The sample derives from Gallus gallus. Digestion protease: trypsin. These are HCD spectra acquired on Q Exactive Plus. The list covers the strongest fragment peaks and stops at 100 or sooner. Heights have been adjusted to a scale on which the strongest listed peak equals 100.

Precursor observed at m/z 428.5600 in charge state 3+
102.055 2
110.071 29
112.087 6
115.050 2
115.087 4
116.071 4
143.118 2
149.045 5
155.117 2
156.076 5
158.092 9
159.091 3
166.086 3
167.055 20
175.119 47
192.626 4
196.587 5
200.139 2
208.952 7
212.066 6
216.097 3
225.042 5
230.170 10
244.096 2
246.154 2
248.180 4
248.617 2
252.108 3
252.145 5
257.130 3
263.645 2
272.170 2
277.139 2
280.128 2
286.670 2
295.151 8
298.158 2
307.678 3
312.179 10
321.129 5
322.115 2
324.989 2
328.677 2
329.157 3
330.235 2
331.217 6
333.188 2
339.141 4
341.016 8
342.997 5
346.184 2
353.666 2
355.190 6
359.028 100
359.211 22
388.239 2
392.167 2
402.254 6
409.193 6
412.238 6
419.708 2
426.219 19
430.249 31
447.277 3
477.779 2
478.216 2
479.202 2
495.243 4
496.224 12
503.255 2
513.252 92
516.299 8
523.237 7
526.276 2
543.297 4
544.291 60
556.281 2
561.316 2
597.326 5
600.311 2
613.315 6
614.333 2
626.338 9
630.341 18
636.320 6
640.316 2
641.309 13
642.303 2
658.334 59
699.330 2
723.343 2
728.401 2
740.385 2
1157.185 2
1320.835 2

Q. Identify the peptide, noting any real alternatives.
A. [+229.1629]-EANNISNHR
How sure: 0.99
Other candidates: none

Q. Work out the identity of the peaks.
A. imm(E) = 102.055, imm(H) = 110.071, imm(R-NH3) = 112.087, y1-NH3 = 158.092, y1 = 175.119, cleaved tag = 230.170, y4-NH3++ = 248.617, internal NH = 252.108, y4++ = 257.130, y2-NH3 = 295.151, y2 = 312.179, internal SNH-H2O = 321.129, a1 = 331.217, internal SNH = 339.141, b1 = 359.211, a2 = 402.254, y3-NH3 = 409.193, b2-H2O = 412.238, y3 = 426.219, b2 = 430.249, y4-H2O = 495.243, y4-NH3 = 496.224, y4 = 513.252, a3 = 516.299, b3-H2O = 526.276, b3 = 544.291, y5 = 626.338, a4 = 630.341, b4-NH3 = 641.309, b4 = 658.334, y6 = 740.385

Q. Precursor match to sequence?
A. The calculated value is m/z 428.5600, and the resulting error is +0.1 ppm.

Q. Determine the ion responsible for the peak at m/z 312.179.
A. Ion y2 is the peak at m/z 312.179: the last 2 residues (HR), charge 1+.

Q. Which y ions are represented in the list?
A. y1, y2, y3, y4, y5 and y6.

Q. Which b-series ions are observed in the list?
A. b1, b2, b3 and b4.